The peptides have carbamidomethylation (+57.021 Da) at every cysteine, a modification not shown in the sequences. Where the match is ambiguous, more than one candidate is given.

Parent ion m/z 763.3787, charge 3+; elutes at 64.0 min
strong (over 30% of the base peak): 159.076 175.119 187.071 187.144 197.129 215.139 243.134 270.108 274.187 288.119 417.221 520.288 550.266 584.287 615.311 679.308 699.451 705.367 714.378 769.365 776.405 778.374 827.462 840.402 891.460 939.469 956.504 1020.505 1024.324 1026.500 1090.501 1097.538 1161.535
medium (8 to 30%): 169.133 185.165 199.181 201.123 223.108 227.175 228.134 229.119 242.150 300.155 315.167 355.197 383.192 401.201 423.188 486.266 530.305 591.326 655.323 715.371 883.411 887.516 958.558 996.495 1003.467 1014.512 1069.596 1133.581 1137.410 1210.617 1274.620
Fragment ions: a2 (159.08), y1 (175.12), b2 (187.07), b3-H2O (270.11), b3 (288.12), internal LAD (300.16), internal SVQ (315.17), b4-H2O (383.19), b4 (401.20), y4-CH4SO (520.29), y4 (584.29), y5-CH4SO (591.33), y5 (655.32), y6-CH4SO (705.37), y6 (769.37), y7-CH4SO (776.41), y7 (840.40), b9-H2O (883.41), y8-CH4SO (939.47), b10-H2O (996.50), y8 (1003.47), b10 (1014.51), y9-CH4SO (1026.50), y9 (1090.50), y10-CH4SO (1097.54), y10 (1161.54), y11-CH4SO (1210.62), y11 (1274.62)
Peptide: GETLADSVQIIASYANAYVM[Oxidation]R
Estimated probability: 99%
Elemental formula: C99H158N26O34S
Monoisotopic mass: 2287.1154 Da
Bonds covered: 12 of 20
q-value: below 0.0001
Source protein: Aspartate carbamoyltransferase catalytic subunit (pyrB, B6EMS5)
Position in protein: 86-106
Organism: Aliivibrio salmonicida
Neutral mass: 2287.114 Da

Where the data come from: The sample was prepared from Aliivibrio salmonicida LFI1238. The sample: strain: LFI1238; medium: minimal medium with 1% beta-chitin as sole carbon source; time: mid-exponential phase. Proteolytic enzyme: trypsin. Run on Q Exactive, fragmented with HCD.